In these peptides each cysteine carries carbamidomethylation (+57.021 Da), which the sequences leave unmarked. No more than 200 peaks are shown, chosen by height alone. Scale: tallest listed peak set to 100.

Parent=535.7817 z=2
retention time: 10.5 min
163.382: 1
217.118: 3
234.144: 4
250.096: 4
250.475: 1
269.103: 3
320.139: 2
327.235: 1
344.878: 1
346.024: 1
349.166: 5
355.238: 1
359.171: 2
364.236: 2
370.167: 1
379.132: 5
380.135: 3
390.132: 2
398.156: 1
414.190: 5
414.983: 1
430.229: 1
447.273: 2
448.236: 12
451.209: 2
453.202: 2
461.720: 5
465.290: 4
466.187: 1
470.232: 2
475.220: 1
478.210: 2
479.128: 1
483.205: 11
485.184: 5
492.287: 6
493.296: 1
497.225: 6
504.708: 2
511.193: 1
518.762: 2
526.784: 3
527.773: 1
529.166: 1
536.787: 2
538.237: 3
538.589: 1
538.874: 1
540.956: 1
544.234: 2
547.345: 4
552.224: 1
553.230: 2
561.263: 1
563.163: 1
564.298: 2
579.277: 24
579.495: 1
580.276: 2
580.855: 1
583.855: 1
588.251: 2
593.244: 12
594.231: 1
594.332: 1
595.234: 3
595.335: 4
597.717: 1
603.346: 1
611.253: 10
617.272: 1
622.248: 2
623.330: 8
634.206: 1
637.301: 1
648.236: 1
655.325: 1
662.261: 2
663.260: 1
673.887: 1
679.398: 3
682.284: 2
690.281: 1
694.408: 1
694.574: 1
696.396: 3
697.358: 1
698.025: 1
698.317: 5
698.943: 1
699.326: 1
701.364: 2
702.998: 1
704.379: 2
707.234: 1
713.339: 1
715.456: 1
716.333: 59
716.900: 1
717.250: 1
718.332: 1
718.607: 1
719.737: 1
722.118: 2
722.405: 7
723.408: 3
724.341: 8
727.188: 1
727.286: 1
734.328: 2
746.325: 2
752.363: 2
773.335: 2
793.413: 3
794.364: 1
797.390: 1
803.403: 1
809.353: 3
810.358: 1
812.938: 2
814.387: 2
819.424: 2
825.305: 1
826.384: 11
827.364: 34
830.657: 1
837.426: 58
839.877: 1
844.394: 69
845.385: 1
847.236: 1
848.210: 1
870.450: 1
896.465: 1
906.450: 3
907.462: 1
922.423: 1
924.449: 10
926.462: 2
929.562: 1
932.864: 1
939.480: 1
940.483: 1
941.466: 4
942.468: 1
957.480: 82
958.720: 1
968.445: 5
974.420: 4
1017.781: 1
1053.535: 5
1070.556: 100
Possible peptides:
  ILQHMVDSK (0.99)
Molecular formula: C46H79N13O14S
Calculated monoisotopic mass: 1069.5590 Da
Precursor error: -9.5 ppm
Bond coverage: 8 of 8
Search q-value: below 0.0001
From protein: UTP--glucose-1-phosphate uridylyltransferase (PDIGIT_LOCUS7501, A0A9W4UDY4)
Organism: Periconia digitata
Order taken from the database: none
Assignments:
ion	m/z
y2-NH3	217.118
y2	234.144
int(HM)	269.103
a3	327.235
y3	349.166
b3	355.238
y7-NH3++	414.190
y4-H2O	430.229
y4	448.236
y8-H2O++	470.232
b4	492.287
precursor-H2O++	526.784
y5-H2O	561.263
y5	579.277
y5 isotope	580.276
a5	595.335
b5	623.330
y6-H2O	698.317
y6-H2O isotope	699.326
b6-H2O	704.379
y6	716.333
b6	722.405
b6 isotope	723.408
b7-H2O	819.424
y7-H2O	826.384
y7-NH3	827.364
b7	837.426
y7	844.394
a8	896.465
b8-H2O	906.450
b8	924.449
y8-H2O	939.480
y8-H2O isotope	940.483
y8	957.480
precursor	1070.556

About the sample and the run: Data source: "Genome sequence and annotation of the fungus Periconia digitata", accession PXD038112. The sample originates from Periconia digitata. The sample: strain: Y3 (CNCM I-4278); material: mycelium. The peptides result from digestion with trypsin. Run on timsTOF Pro.